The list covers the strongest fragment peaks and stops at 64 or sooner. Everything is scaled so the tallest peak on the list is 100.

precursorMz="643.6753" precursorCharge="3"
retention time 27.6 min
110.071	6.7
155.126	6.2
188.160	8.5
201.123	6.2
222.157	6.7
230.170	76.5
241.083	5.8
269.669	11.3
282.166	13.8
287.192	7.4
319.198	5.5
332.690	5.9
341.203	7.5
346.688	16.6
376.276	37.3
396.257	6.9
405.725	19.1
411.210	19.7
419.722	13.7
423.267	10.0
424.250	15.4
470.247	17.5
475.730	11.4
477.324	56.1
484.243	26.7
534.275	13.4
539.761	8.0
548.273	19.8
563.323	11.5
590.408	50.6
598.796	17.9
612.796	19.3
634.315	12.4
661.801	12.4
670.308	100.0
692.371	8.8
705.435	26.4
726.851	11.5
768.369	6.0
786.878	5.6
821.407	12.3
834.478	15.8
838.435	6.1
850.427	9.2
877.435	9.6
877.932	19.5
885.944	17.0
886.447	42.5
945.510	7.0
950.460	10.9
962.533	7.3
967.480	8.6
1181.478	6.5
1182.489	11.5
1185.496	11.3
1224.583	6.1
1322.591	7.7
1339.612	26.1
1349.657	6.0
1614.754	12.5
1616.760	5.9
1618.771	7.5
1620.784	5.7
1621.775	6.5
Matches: {"(+229.16)-GHREEEQEDLTK(+229.16)": 0.99}
PTMs: a TMT 6/10/11-plex tag on the N-terminus and a TMT 6/10/11-plex tag on K12 | Formula: C75[13C]8H135N21[15N]2O29 | Theoretical neutral mass: 1928.0005 Da | Mass error: +1.8 ppm | Intensity explained: 68% | Cleavages seen: 10 of 11 | From protein: SWI/SNF complex subunit SMARCC2 (SMARCC2, Q8TAQ2) | Neutral mass: 1928.004 Da
Peak assignments: 110.071 is H immonium, 230.170 is intact tag, 282.166 is b3-NH3++, 287.192 is b1+, 346.688 is b4-NH3++, 376.276 is y1+, 396.257 is a2+, 411.210 is b5-NH3++, 419.722 is b5++, 424.250 is b2+, 475.730 is b6-NH3++, 477.324 is y2+, 484.243 is b6++, 539.761 is b7-NH3++, 548.273 is b7++, 563.323 is b3-NH3+, 590.408 is y3+, 612.796 is b8++, 661.801 is b9-NH3++, 670.308 is b9++, 692.371 is b4-NH3+, 705.435 is y4+, 726.851 is b10++, 768.369 is b11-H2O++, 821.407 is b5-NH3+, 834.478 is y5+, 838.435 is b5+, 945.510 is y6-NH3+, 950.460 is b6-NH3+, 962.533 is y6+, 967.480 is b6+, 1224.583 is b8+, 1322.591 is b9-NH3+, 1339.612 is b9+, 1349.657 is y9+

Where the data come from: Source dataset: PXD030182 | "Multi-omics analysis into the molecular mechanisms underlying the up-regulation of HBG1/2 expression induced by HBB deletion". Species of origin: Homo sapiens. Recorded for this sample: strain: HUDEP2; material: cells; mixed conditions: wild type and HBB knockout. Peptides were generated by digestion with trypsin. Instrument: LTQ Orbitrap; fragmentation: HCD.